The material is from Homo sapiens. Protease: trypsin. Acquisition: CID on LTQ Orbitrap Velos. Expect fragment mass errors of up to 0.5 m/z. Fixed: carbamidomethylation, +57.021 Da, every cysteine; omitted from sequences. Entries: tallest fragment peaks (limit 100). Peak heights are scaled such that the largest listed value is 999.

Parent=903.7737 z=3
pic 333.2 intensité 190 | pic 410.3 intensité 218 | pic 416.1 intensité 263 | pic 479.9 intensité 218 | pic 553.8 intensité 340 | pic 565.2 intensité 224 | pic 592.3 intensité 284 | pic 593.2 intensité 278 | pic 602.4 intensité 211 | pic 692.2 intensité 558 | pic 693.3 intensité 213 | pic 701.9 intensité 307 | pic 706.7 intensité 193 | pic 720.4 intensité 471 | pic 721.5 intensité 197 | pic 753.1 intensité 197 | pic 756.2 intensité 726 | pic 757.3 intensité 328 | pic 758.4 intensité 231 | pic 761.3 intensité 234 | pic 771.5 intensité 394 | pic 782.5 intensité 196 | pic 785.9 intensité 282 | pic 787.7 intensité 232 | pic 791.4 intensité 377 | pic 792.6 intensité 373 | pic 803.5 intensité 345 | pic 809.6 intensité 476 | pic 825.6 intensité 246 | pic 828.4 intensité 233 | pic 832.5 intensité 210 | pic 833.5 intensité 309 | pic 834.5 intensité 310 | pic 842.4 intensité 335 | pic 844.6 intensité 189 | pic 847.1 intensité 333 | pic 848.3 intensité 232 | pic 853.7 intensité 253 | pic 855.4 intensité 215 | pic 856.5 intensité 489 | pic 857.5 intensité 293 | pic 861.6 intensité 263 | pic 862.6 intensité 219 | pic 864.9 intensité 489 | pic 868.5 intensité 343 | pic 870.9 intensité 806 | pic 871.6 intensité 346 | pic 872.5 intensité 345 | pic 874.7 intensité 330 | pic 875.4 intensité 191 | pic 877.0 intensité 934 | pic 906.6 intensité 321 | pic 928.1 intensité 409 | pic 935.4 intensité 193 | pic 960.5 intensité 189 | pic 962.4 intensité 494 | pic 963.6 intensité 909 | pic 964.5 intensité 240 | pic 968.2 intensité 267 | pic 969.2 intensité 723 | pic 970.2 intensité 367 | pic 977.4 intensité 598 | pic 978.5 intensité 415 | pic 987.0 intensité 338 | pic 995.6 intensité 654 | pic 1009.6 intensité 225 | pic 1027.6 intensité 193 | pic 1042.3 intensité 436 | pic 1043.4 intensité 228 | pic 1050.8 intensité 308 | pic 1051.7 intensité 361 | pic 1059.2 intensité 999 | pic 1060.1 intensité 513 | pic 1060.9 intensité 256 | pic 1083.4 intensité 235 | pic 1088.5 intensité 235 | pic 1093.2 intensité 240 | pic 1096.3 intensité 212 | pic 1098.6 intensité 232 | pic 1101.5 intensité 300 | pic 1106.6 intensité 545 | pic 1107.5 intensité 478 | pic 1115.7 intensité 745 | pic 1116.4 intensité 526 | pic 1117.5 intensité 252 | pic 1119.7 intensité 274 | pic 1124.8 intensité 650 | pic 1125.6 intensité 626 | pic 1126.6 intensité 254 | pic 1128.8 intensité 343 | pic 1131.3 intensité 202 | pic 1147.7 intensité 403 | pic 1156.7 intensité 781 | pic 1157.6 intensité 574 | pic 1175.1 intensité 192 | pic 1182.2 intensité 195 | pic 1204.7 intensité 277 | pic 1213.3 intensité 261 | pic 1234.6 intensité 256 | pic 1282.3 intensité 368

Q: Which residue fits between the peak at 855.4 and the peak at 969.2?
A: Observed 113.8, residue mass 114.0, matched to asparagine (N).

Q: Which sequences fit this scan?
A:
1. GNILGHKLEYNYNSHNVYIM[Oxidation]ADK, almost certain, 99%

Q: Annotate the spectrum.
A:
333.2: y3 +ADK
756.2: y6 +YIM[Oxidation]
855.4: y7 +V
969.2: y8 +N
1106.6: y9 +H
874.7: y14^2+
995.6: y16^2+ +LE
1156.7: y19^2+ +GHK
771.5: y19^3+
1213.3: y20^2+ +L
592.3: b6
720.4: b7 +K
833.5: b8 +L
962.4: b9 +E
701.9: b12^2+ +YNY
870.9: b15^2+ +NSH
928.1: b16^2+ +N
977.4: b17^2+ +V
1115.7: b19^2+ +YI
1282.3: b22^2+ +M[Oxidation]AD
1088.5: y9-H2O
1059.2: b18^2+ or y17^2+
721.5: b7 isotope
757.3: y6 isotope
970.2: y8 isotope
1107.5: y9 isotope

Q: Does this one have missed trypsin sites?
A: After K7; 1 in total.

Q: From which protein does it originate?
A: Green fluorescent protein (GFP, P42212, Aequorea victoria), residues 134 to 156.

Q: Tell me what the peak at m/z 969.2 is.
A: That's y8 at m/z 969.2, in other words the last 8 residues (NVYIMADK), charge 1+.

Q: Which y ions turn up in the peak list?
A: y3, y6, y7, y8, y9, y14, y16, y19 and y20.